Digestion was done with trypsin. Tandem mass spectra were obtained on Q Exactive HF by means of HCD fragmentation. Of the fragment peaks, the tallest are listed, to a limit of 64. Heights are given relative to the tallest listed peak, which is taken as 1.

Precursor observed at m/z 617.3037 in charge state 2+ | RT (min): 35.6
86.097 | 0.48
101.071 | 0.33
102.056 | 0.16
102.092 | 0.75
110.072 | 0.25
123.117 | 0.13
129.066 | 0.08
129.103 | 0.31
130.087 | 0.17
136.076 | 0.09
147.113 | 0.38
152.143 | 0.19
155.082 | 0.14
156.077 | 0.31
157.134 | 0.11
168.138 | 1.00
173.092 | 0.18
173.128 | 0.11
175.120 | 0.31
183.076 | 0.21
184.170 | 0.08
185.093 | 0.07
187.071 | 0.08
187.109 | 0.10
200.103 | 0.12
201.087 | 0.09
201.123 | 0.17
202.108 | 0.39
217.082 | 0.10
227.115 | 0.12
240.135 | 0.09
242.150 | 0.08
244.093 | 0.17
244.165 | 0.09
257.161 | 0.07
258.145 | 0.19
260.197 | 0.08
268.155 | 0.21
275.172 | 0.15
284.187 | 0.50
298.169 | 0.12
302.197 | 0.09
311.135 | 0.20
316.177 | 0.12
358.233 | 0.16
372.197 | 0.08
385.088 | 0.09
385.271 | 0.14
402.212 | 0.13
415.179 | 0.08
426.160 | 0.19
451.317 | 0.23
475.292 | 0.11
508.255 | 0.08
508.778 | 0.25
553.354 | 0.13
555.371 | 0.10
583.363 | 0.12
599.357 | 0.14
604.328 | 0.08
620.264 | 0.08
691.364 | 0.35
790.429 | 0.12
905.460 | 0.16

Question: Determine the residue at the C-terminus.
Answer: Lysine, K.

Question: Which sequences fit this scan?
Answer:
* EAQDVSESLQK, confident, 99%

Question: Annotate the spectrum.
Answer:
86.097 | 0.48 imm(L/I)
101.071 | 0.33 imm(Q)
102.056 | 0.16 a1
102.092 | 0.75 ?
110.072 | 0.25 ?
123.117 | 0.13 ?
129.066 | 0.08 ?
129.103 | 0.31 y1-H2O
130.087 | 0.17 y1-NH3
136.076 | 0.09 ?
147.113 | 0.38 y1
152.143 | 0.19 ?
155.082 | 0.14 ?
156.077 | 0.31 ?
157.134 | 0.11 ?
168.138 | 1.00 ?
173.092 | 0.18 a2
173.128 | 0.11 ?
175.120 | 0.31 ?
183.076 | 0.21 b2-H2O
184.170 | 0.08 ?
185.093 | 0.07 ?
187.071 | 0.08 ?
187.109 | 0.10 ?
200.103 | 0.12 ?
201.087 | 0.09 b2
201.123 | 0.17 ?
202.108 | 0.39 ?
217.082 | 0.10 ?
227.115 | 0.12 ?
240.135 | 0.09 ?
242.150 | 0.08 ?
244.093 | 0.17 ?
244.165 | 0.09 ?
257.161 | 0.07 y2-H2O
258.145 | 0.19 y2-NH3
260.197 | 0.08 ?
268.155 | 0.21 ?
275.172 | 0.15 y2
284.187 | 0.50 ?
298.169 | 0.12 ?
302.197 | 0.09 ?
311.135 | 0.20 b3-H2O
316.177 | 0.12 ?
358.233 | 0.16 ?
372.197 | 0.08 ?
385.088 | 0.09 ?
385.271 | 0.14 ?
402.212 | 0.13 ?
415.179 | 0.08 ?
426.160 | 0.19 b4-H2O
451.317 | 0.23 ?
475.292 | 0.11 y4
508.255 | 0.08 y9-H2O^2
508.778 | 0.25 ?
553.354 | 0.13 ?
555.371 | 0.10 ?
583.363 | 0.12 ?
599.357 | 0.14 ?
604.328 | 0.08 y5
620.264 | 0.08 ?
691.364 | 0.35 y6
790.429 | 0.12 y7
905.460 | 0.16 y8

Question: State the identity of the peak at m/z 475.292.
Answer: The signal at m/z 475.292 is annotated y4: the last 4 residues (SLQK), charge 1+.

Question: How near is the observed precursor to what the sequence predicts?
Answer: The theoretical value, m/z 617.3015, yields a relative error of +3.6 ppm.

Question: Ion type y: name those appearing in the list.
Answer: y1, y2, y4, y5, y6, y7 and y8.